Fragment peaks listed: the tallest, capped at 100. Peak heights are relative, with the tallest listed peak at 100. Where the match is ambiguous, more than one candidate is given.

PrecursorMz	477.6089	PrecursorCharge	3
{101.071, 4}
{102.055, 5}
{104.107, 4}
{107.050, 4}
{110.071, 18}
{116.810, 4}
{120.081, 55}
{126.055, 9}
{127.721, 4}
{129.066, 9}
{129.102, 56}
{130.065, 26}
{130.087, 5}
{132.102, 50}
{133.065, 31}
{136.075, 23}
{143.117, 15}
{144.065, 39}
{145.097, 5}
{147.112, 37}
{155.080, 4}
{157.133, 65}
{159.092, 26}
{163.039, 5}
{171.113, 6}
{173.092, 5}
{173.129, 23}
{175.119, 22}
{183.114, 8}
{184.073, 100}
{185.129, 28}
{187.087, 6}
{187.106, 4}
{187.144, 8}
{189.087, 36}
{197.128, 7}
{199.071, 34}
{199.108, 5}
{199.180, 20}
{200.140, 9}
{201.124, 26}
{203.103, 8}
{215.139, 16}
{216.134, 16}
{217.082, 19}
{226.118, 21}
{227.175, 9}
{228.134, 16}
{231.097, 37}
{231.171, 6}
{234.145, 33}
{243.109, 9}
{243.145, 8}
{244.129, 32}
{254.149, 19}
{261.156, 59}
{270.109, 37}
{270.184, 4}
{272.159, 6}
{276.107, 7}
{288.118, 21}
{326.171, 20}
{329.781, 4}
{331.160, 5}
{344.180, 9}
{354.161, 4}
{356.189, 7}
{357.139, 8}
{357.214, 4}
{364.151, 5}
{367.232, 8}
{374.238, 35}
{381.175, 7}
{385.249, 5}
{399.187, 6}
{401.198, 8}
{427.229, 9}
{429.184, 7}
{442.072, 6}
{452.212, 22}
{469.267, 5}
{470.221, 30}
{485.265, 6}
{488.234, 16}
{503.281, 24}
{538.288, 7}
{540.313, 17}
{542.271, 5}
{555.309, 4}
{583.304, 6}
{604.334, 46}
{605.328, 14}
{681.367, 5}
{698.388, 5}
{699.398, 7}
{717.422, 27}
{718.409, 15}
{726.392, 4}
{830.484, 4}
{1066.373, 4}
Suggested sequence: DTAISLLLTEINK (confidence 0.99)
Modifications: none; Formula: C63H111N15O22; Error: +1.4 ppm; Bond coverage: 11 of 12; Stretches of unproven order: D1-T2
Peak labels:
* 147.112 = y1
* 261.156 = y2
* 374.238 = y3
* 503.281 = y4
* 604.334 = y5
* 717.422 = y6
* 830.484 = y7
* 217.082 = b2
* 288.118 = b3
* 401.198 = b4
* 488.234 = b5
* 129.102 = y1-H2O
* 130.087 = y1-NH3
* 243.145 = y2-H2O
* 244.129 = y2-NH3
* 357.214 = y3-NH3
* 485.265 = y4-H2O
* 699.398 = y6-H2O
* 199.071 = b2-H2O
* 270.109 = b3-H2O
* 470.221 = b5-H2O
* 583.304 = b6-H2O
* 189.087 = a2
* 254.149 = int AIS-H2O
* 272.159 = int AIS
* 326.171 = int LTE-H2O
* 344.180 = int LTE
* 102.055 = imm(E)

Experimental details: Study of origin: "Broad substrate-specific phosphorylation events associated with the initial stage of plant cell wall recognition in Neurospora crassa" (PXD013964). The sample is from Neurospora crassa. The sample was digested using trypsin. Spectra from Q Exactive.